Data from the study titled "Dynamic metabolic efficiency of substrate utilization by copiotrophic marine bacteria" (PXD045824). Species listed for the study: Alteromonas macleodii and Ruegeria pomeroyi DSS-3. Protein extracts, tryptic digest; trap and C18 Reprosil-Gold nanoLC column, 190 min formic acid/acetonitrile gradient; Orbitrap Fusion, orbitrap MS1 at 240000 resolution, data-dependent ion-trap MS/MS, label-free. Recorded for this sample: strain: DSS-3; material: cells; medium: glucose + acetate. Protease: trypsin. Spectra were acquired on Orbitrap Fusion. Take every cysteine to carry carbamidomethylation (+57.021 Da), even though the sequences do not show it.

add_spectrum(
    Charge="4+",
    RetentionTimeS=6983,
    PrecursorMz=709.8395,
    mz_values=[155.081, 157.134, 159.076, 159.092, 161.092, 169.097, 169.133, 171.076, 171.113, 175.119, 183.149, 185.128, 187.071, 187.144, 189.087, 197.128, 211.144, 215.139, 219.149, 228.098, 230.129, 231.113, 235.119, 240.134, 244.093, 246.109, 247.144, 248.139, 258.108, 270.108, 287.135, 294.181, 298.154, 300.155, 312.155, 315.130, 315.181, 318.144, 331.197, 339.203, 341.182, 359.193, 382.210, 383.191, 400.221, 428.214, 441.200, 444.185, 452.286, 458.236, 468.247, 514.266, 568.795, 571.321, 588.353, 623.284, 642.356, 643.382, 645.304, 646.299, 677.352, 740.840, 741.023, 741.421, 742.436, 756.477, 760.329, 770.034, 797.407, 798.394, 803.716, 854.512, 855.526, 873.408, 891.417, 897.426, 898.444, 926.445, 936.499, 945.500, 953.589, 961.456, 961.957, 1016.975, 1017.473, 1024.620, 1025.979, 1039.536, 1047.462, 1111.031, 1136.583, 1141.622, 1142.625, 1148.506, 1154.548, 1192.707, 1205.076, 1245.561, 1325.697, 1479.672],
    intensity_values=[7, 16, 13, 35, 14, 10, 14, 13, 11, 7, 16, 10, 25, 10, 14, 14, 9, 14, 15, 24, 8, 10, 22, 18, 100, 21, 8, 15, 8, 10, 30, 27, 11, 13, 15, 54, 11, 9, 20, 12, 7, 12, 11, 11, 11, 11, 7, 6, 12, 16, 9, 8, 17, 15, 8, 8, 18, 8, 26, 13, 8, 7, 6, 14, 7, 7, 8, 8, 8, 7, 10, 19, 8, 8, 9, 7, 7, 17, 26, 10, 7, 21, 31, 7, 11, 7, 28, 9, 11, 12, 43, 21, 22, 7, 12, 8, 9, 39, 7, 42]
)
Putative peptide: GADAITSGIEGAWKPHPTTWDMGYFK (confidence 99%)
Modified residues: none; Chemical formula: C130H186N32O38S; Precursor mass error: -1.3 ppm; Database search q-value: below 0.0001; Source protein: Catalase-peroxidase (katG, Q5LLG6); Neutral mass: 2835.329 Da; Residues the ladder does not order: G1-D3, G8-I9, G11-A12, W13-K14, P15-H16, T19-W20, G23-Y24, F25-K26
Peaks accounted for: 159.092 = Imm-W; 228.098 = int(TSG-H2O); 244.093 = b3; 246.109 = int(TSG); 258.108 = int(ADA); 287.135 = a4; 294.181 = y2; 300.155 = int(DAI); 315.130 = b4; 359.193 = int(ITSG); 400.221 = a5; 428.214 = b5; 444.185 = int(EGAW); 514.266 = y4; 623.284 = y10 2+; 645.304 = y5; 741.023 = y19 3+; 760.329 = y6; 770.034 = y20 3+; 803.716 = y21 3+; 897.426 = y14 2+; 961.456 = y16 2+; 961.957 = y16 2+ M+1; 1016.975 = y17-H2O 2+; 1017.473 = y17-NH3 2+; 1025.979 = y17 2+; 1047.462 = y8; 1111.031 = y19 2+; 1148.506 = y9; 1154.548 = y20 2+; 1205.076 = y21 2+; 1245.561 = y10; 1479.672 = y12
Probable second peptide in the scan: VFTGSDGVQVPLEDTISSFK, charge 3, m/z 709.36; its peaks: 247.144 = b2; 468.247 = y4; 797.407 = y7; 891.417 = b9; 926.445 = y8; 1039.536 = y9; 1136.583 = y10